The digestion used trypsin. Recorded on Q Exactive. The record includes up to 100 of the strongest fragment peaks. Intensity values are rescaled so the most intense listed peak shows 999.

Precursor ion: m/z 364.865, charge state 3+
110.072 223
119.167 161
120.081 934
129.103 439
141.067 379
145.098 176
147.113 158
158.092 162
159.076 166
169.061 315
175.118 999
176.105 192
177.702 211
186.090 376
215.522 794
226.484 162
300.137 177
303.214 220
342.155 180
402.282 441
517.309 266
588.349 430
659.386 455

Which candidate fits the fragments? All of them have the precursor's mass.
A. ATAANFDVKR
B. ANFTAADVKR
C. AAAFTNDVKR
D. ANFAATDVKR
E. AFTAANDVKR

Result: B, ANFTAADVKR.

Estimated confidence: firm
Ion assignments: [(175.118, "y1"), (303.214, "y2"), (402.282, "y3"), (517.309, "y4"), (588.349, "y5"), (659.386, "y6"), (186.090, "b2"), (169.061, "b2-NH3"), (158.092, "a2"), (120.081, "imm F")]